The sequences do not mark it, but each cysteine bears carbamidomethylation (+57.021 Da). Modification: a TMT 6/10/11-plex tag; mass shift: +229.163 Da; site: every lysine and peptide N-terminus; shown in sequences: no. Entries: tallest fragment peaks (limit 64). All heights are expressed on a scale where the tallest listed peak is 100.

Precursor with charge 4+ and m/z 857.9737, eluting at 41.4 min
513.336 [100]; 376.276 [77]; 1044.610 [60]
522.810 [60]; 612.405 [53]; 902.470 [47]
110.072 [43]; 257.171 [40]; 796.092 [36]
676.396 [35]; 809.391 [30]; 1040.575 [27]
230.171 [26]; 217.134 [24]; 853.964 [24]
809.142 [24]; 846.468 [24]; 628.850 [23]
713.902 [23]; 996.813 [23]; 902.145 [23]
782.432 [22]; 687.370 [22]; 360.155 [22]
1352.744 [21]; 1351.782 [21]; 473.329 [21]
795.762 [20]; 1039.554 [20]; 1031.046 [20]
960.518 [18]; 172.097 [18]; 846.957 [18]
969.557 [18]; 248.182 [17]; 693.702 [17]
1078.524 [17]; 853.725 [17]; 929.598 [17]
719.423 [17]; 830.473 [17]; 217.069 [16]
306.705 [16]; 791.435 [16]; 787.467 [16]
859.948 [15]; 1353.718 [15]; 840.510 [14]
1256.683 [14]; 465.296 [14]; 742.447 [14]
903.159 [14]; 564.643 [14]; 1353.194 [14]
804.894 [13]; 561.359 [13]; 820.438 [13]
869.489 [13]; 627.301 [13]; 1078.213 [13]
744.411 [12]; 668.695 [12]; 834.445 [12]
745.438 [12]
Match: KVQDDPDGLHQLDGTPLTAEDIVHK (confidence 0.99)
Modifications: only the fixed ones; Formula: C142[13C]12H249N36[15N]3O48; Theoretical neutral mass: 3427.8556 Da; Precursor error: +2.9 ppm; Share of listed intensity explained: 58%; Bonds covered: 14 of 24; From protein: Secretogranin-3 (Scg3, P47868); Taxon: Rattus norvegicus; Measured neutral mass: 3427.866 Da
Peaks accounted for: H immonium (110.072) | cleaved tag (230.171) | y2++ (257.171) | y3++ (306.705) | y1 (376.276) | b4++ (465.296) | y2 (513.336) | b5++ (522.810) | b11+++ (564.643) | y3 (612.405) | PLTAED internal (627.301) | b7++ (628.850) | y10++ (676.396) | b9++ (713.902) | b10++ (782.432) | y20+++ (795.762) | y20+++ 13C (796.092) | y5 (840.510) | b11++ (846.468) | p-NH3++++ (853.725) | y14++ (869.489) | b21+++ (902.145) | b13++ (960.518) | y6 (969.557) | b15-NH3++ (1031.046) | b15++ (1039.554) | b5 (1044.610) | b7 (1256.683) | y10 (1351.782)

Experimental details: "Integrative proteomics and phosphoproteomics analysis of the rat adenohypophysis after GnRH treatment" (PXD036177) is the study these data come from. The sample was prepared from Rattus norvegicus. The study asks how gonadotropin-releasing hormone (GnRH) stimulation changes protein abundance and protein phosphorylation in the rat adenohypophysis, in relation to FSH synthesis and secretion. Male rats received a GnRH analog (gonadorelin) or served as negative controls, three pooled replicates per group. Samples were TMT-labelled, combined, fractionated by high-pH HPLC and analysed for the proteome and an IMAC-enriched phosphoproteome. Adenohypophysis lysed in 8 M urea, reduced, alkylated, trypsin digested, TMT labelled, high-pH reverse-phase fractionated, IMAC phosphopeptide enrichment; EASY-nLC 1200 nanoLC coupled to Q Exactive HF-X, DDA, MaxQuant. Recorded for this sample: material: adenohypophysis; multiplexed conditions: negative control and GnRH (gonadorelin) treated. Enzyme used for proteolysis: trypsin. Acquired with HCD fragmentation.